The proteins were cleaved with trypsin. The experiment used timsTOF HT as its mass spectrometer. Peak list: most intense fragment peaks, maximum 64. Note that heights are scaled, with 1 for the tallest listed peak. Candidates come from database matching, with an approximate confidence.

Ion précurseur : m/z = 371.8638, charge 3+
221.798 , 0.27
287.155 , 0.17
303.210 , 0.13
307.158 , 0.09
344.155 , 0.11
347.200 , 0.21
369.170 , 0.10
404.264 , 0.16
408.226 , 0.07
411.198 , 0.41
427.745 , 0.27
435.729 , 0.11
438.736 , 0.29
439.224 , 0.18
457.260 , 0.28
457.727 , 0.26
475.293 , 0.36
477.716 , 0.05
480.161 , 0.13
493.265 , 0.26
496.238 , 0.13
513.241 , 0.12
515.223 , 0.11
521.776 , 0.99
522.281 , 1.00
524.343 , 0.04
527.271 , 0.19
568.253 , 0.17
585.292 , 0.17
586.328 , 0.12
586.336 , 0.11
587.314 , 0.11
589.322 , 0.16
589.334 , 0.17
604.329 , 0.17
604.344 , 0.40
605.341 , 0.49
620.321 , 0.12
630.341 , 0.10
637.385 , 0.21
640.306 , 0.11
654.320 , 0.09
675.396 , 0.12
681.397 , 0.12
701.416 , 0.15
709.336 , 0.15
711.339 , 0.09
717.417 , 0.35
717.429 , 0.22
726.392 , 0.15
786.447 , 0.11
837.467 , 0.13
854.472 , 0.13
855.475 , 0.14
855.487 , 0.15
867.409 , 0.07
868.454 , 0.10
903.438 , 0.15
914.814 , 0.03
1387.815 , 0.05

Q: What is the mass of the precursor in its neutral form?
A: Evaluating 3 × (m/z − 1.00728) gives 1112.570 Da.

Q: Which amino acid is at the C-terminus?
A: Lysine (K).

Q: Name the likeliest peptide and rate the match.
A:
  AGMHLEATRK | 0.99

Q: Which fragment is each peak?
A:
y2 303.210
y3 404.264
y7++ 427.745
y4 475.293
y8++ 493.265
y9++ 521.776
y9++ M+1 522.281
y5-H2O 586.328
y5-NH3 587.314
y5 604.344
y6 717.429
y7-NH3 837.467
y7 854.472
y7 M+1 855.475

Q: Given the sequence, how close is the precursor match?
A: Theoretical m/z 371.8660; mass error -5.8 ppm.

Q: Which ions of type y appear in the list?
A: y2, y3, y4, y5, y6, y7, y8 and y9.